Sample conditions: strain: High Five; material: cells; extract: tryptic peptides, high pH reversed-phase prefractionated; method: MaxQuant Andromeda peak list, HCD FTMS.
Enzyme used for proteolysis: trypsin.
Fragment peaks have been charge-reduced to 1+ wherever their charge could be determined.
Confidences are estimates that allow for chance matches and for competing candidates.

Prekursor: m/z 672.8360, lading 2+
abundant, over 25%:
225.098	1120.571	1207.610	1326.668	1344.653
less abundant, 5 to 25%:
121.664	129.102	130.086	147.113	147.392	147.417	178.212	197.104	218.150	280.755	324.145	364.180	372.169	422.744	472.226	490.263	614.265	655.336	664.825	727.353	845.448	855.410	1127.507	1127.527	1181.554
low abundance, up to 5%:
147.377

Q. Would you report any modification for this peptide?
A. No modifications to list.

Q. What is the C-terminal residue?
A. Lysine (K)

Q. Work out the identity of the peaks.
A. 147.113 [y1]; 218.150 [y2]; 490.263 [y5]; 845.448 [y8]; 1120.571 [y10]; 1207.610 [y11]; 225.098 [b2]; 372.169 [b3]; 614.265 [b5]; 727.353 [b6]; 364.180 [b6++]; 855.410 [b7]; 1127.527 [b10]; 129.102 [y1-H2O]; 130.086 [y1-NH3]; 197.104 [a2]

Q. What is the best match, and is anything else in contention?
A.
  HSFQNLQSNAAK | high, 99%

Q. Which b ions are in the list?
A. b2, b3, b5, b6, b7 and b10.

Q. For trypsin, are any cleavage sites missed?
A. There are none.